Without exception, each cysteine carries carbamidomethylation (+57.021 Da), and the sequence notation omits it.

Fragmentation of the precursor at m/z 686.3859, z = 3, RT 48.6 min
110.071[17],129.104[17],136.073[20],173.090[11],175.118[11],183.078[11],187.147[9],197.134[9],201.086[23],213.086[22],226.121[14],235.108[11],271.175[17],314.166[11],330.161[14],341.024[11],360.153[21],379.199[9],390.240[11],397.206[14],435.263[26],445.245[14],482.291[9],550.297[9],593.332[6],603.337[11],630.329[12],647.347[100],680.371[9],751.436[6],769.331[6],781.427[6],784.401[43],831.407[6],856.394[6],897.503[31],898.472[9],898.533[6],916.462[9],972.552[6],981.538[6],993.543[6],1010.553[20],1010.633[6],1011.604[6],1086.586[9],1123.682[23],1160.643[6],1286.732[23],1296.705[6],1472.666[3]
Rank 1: EALTLDKYLLLHPDFLR
Assignment confidence: high
Alternative assignments: none
Mods: none
Elemental formula: C97H153N23O26
Theoretical neutral mass: 2056.1357 Da
Precursor mass error: +0.1 ppm
Matched intensity: 72%
Measured neutral mass: 2056.136 Da
Peak assignments: 110.071: imm(H) | 136.073: imm(Y) | 173.090: a2 | 175.118: y1 | 183.078: b2-H2O | 201.086: b2 | 213.086: internal PD | 271.175: y2-NH3 | 314.166: b3 | 330.161: internal TLD | 360.153: internal PDF | 390.240: internal YLL | 397.206: b4-H2O | 435.263: y3 | 550.297: y4 | 630.329: y5-NH3 | 647.347: y5 | 680.371: prec-H2O+++ | 784.401: y6 | 897.503: y7 | 916.462: b8-H2O | 993.543: y8-NH3 | 1010.553: y8 | 1123.682: y9 | 1160.643: b10 | 1286.732: y10

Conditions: The sample analysed here came from Oryctolagus cuniculus. The study asks whether 18 generations of selection for daily weight gain in a paternal rabbit line changed semen traits, the seminal plasma and sperm proteome, and fertility, by comparing two groups re-derived from vitrified embryos. These runs form a spectral library: a pool of seminal plasma from both groups, split into gel slices and run in data-dependent mode to support later SWATH quantification. Recorded for this sample: strain: paternal line R; material: seminal plasma; extract: 1D SDS-PAGE gel slices, in-gel trypsin digest. The enzyme used for digestion was trypsin. Analysis was carried out on TripleTOF 5600.